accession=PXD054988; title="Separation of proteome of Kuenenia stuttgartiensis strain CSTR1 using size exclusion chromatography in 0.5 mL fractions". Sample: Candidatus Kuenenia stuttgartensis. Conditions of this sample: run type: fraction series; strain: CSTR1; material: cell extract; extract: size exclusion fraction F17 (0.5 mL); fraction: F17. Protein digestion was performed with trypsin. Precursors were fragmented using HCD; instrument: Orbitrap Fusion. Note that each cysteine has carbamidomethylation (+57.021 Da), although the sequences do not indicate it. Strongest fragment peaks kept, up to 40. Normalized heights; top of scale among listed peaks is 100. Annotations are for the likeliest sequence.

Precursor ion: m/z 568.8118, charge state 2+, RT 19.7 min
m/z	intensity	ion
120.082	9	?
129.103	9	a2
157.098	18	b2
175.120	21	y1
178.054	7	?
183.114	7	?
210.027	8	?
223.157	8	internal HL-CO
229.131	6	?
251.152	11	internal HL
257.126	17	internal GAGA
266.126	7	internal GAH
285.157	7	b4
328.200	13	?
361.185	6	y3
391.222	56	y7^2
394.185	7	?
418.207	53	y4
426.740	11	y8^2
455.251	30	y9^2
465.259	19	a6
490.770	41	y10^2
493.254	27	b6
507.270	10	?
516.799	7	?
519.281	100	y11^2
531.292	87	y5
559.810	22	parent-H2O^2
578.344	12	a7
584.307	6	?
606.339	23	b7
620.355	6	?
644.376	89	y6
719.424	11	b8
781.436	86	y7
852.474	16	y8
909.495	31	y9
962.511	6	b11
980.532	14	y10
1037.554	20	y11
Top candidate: VGAGAHLLGGER, firm
Elemental formula: C48H81N17O15
Monoisotopic mass: 1135.6098 Da
Precursor error: -0.7 ppm
Explained intensity: 91%
Backbone bonds with an ion: 10 of 11
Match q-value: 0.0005
Protein: Hydrazine synthase subunit alpha (kuste2861, Q1Q0T2)
Residues: 507-518
Precursor neutral mass: 1135.609 Da
Order not fixed by the main ion series: G10-E11